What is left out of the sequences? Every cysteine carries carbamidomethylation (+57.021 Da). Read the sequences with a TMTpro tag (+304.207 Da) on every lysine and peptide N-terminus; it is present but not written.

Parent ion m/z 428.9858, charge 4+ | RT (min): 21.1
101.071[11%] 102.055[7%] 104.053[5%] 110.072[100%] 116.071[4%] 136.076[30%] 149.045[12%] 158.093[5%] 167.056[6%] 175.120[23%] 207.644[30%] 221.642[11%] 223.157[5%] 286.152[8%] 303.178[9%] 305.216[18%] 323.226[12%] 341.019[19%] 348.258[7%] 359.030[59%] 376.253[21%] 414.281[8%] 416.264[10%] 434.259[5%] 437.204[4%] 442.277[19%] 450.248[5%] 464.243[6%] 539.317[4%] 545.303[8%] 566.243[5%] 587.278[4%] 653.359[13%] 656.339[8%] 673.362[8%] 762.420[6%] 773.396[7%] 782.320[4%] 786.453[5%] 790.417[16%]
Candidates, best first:
* AYNHHIQELQR: secure
Modifications: only the fixed ones
Elemental formula: C69[13C]7H118N22[15N]2O21
Precursor mass error: +3.6 ppm
Bonds covered: 10 of 10
Protein: Vacuolar protein sorting-associated protein 18 homolog (Vps18, Q8R307)
Location: 811-821
Protein's organism: Mus musculus
Precursor neutral mass: 1711.914 Da
Residues the ladder does not order: none
Identified fragments:
101.071[11%] [Q immonium] 102.055[7%] [E immonium] 104.053[5%] [none] 110.072[100%] [H immonium] 116.071[4%] [none] 136.076[30%] [Y immonium] 149.045[12%] [none] 158.093[5%] [y1-NH3] 167.056[6%] [none] 175.120[23%] [y1] 207.644[30%] [none] 221.642[11%] [none] 223.157[5%] [none] 286.152[8%] [y2-NH3] 303.178[9%] [y2] 305.216[18%] [intact tag] 323.226[12%] [none] 341.019[19%] [none] 348.258[7%] [a1] 359.030[59%] [none] 376.253[21%] [b1] 414.281[8%] [none] 416.264[10%] [y3] 434.259[5%] [none] 437.204[4%] [none] 442.277[19%] [none] 450.248[5%] [none] 464.243[6%] [b5 2+] 539.317[4%] [b2] 545.303[8%] [y4] 566.243[5%] [none] 587.278[4%] [none] 653.359[13%] [b3] 656.339[8%] [y5-NH3] 673.362[8%] [y5] 762.420[6%] [a4] 773.396[7%] [b4-NH3] 782.320[4%] [none] 786.453[5%] [y6] 790.417[16%] [b4]

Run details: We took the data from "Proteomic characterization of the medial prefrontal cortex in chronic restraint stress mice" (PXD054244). The sample originates from Mus musculus. Protein digestion was performed with trypsin. Instrument for these spectra: Orbitrap Fusion Lumos.